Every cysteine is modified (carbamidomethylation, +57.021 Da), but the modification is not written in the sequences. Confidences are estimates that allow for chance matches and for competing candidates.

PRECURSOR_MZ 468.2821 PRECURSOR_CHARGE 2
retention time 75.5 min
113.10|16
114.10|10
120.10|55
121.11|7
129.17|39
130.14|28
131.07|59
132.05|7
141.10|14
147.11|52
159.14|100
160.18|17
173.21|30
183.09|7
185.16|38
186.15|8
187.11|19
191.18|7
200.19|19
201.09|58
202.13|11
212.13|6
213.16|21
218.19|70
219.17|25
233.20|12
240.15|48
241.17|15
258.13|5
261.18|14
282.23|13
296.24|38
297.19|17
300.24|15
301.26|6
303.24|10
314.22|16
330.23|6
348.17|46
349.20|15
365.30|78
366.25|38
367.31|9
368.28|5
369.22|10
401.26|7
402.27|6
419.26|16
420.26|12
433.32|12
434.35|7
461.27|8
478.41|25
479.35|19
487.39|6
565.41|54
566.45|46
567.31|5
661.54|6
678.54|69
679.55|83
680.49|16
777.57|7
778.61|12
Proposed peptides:
* ASVISLFAK [50%]
* ASVLSLFAK [50%]
Measured neutral mass: 934.550 Da
Annotated peaks, taking the likeliest candidate:
| m/z | ion |
|---|---|
| 120.10 | imm(F) |
| 129.17 | y1-H2O |
| 131.07 | a2 |
| 141.10 | b2-H2O |
| 147.11 | y1 |
| 159.14 | b2 |
| 200.19 | y2-H2O |
| 218.19 | y2 |
| 240.15 | b3-H2O or y4^2 |
| 258.13 | b3 |
| 365.30 | y3 |
| 478.41 | y4 |
| 565.41 | y5 |
| 661.54 | y6-NH3 |
| 678.54 | y6 |
| 777.57 | y7 |

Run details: Enzyme used for proteolysis: trypsin. Fragment ions were generated by HCD. Fragments were measured at unit resolution, so match them within 0.5 m/z.